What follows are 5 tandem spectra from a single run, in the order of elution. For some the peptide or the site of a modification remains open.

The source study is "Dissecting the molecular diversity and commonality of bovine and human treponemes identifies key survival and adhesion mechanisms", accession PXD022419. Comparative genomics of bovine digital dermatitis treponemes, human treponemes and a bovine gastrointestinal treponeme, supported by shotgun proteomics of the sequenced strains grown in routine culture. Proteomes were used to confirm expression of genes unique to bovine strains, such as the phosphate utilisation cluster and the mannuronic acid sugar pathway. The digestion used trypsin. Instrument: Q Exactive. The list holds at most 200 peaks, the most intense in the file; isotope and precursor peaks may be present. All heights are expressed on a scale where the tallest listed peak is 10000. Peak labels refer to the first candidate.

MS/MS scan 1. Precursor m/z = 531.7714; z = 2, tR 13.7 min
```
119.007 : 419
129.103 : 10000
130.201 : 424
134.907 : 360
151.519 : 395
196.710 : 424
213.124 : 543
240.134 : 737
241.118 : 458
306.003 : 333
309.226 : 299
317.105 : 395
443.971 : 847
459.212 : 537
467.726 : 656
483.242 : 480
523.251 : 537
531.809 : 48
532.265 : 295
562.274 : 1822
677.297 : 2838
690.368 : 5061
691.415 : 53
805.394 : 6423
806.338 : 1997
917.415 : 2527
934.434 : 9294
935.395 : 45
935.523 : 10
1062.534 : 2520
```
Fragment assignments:
- 129.103: y1-H2O
- 240.134: b2-H2O
- 241.118: b2-NH3
- 459.212: y7-NH3++
- 467.726: y7++
- 523.251: precursor-NH3++
- 690.368: y5
- 805.394: y6
- 917.415: y7-NH3
- 934.434: y7
- 1062.534: precursor
First choice: KEDSNWRK
Confidence in the match: 85%
Next best: none
Formula: C45H71N15O15
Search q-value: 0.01
Source protein: Transketolase (tkt, A0A0B7GWP7)

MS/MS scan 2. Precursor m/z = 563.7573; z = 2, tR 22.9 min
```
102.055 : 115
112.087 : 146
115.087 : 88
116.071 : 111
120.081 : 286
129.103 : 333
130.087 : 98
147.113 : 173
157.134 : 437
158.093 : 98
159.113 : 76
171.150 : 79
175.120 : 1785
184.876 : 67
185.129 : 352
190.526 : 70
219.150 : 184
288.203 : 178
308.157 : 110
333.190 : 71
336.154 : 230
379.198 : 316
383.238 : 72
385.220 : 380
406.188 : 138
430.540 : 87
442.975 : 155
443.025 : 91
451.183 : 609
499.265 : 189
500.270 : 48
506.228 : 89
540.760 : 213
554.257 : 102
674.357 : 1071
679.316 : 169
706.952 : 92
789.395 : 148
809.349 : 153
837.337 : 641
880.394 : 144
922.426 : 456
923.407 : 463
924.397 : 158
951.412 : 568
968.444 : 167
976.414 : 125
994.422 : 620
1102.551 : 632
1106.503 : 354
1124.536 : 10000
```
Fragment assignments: -
First choice: no confident match

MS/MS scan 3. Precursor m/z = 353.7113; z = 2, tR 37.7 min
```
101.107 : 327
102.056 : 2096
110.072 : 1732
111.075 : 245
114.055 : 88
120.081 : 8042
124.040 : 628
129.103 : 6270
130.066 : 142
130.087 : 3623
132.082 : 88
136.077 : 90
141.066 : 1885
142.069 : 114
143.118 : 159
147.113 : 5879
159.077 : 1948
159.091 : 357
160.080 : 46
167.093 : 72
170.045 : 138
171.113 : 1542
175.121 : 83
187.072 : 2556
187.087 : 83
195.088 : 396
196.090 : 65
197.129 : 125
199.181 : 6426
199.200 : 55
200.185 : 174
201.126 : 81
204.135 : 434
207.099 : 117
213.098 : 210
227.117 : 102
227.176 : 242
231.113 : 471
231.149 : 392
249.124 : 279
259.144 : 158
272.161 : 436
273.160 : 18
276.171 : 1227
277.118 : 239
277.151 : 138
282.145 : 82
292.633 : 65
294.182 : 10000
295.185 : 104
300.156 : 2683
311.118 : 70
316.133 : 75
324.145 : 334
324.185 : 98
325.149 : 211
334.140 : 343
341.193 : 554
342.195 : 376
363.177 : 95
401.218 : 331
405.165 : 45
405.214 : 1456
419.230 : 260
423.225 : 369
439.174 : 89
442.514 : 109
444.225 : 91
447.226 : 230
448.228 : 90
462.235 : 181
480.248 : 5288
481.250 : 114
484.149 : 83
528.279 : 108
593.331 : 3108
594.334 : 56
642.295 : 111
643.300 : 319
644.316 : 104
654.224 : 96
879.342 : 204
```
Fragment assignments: -
First choice: no reliable match

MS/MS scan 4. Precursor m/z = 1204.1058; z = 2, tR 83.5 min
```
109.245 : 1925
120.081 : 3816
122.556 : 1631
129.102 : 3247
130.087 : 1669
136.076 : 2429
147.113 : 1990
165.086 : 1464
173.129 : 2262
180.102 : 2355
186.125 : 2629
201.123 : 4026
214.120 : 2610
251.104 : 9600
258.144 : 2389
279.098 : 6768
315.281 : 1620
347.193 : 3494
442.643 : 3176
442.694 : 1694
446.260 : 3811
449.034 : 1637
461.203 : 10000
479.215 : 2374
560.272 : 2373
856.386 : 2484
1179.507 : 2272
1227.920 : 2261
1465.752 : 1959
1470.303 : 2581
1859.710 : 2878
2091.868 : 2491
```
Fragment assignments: -
First choice: unknown

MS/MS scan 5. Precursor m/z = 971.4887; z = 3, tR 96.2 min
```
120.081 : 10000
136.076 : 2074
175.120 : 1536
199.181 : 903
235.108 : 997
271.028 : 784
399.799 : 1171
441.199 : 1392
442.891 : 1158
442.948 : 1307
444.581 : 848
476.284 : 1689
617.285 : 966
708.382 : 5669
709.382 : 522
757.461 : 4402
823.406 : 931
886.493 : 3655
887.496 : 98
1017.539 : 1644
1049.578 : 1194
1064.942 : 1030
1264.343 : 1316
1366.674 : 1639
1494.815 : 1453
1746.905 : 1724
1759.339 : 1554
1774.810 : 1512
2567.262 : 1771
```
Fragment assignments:
- 120.081: immonium F
- 136.076: immonium Y
- 175.120: y1
- 441.199: int. PDDI
- 476.284: y4
- 757.461: y7
- 886.493: y8
- 887.496: y8 isotope
- 1017.539: y9
First choice: TPDDIAILGYGDFAVAEFMEPALSTIR
Confidence in the match: 60%
Next best: none